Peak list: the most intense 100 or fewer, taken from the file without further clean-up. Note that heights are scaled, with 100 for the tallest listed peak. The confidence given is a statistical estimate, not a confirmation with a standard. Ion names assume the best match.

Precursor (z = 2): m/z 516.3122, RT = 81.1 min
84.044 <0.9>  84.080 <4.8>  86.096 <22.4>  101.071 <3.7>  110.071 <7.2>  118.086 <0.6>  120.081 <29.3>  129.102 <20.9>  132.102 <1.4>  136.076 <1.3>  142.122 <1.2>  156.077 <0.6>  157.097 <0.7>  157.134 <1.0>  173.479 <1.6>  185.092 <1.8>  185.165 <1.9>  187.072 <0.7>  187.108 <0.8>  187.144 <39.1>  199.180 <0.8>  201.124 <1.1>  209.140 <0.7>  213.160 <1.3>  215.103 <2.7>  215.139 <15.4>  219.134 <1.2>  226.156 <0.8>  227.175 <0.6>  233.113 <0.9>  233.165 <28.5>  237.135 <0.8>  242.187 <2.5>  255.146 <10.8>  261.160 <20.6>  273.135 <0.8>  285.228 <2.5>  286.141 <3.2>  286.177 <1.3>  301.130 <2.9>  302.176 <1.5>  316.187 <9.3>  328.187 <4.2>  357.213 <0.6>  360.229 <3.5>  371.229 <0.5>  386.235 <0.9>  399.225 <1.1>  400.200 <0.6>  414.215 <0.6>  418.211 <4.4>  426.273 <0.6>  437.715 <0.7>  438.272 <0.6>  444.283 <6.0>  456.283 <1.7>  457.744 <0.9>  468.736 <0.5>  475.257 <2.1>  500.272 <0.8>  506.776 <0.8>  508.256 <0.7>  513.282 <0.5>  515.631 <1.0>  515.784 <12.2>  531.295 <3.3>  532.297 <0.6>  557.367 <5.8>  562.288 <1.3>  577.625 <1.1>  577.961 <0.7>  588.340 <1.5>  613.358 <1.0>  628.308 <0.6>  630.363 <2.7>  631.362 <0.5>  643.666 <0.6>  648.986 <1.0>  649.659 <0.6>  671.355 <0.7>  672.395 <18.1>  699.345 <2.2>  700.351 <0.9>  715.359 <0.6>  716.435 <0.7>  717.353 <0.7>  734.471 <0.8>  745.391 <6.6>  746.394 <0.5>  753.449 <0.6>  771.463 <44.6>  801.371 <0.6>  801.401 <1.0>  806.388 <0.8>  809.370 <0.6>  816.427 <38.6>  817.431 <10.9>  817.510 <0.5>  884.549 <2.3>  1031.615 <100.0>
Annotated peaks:
y1: 132.10
y2: 219.13
y3: 316.19
y4: 444.28
y5: 557.37
y6: 672.40
y7: 771.46
y7^2: 386.24
y8: 884.55
b2: 261.16
b3: 360.23
b4: 475.26
b5: 588.34
b6: 716.44
y2-H2O: 201.12
y4-H2O: 426.27
y6-NH3^2: 328.19
y7-H2O: 753.45
a2: 233.17
prec: 1031.62
internal PS-CO: 157.10
internal PS: 185.09
internal LV-CO: 185.17
internal VD-CO: 187.11
internal LV: 213.16
internal VD: 215.10
internal KP: 226.16
internal IK: 242.19
internal DIK: 357.21
internal VDIK: 456.28
imm K-NH3: 84.08
imm L/I: 86.10
imm F: 120.08
Interpretation: FLVDIKPSL
How sure: 99%
Mods: none
Chemical formula: C50H82N10O13
Monoisotopic mass: 1030.6063 Da
Precursor error: +3.5 ppm
Bond coverage: 8 of 8
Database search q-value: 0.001
Protein match: Bifunctional coenzyme A synthase (COASY, Q13057)
Protein positions: 254-262
Measured neutral mass: 1030.610 Da
Residues whose order the peaks leave open: none
Looks chimeric with: TLADVLYHV, charge 2, m/z 515.78; its peaks: y1 118.09, b2 215.14, y2 255.15, b3 286.18, y3 418.21, b5 500.27, y4 531.30, b6 613.36, y5 630.36, y6 745.39, y7 816.43

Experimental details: In terms of species, the sample is from Homo sapiens. Recorded for this sample: run type: fraction series; strain: SK-N-MC expressing HLA-A*02:01; material: cells; health: Ewing sarcoma; treatment: untreated; extract: HLA class I peptides (bb7.2 immunoprecipitation); fraction: 9. The spectra come from peptides that were not subjected to protease digestion. Mass spectrometer: Orbitrap Fusion.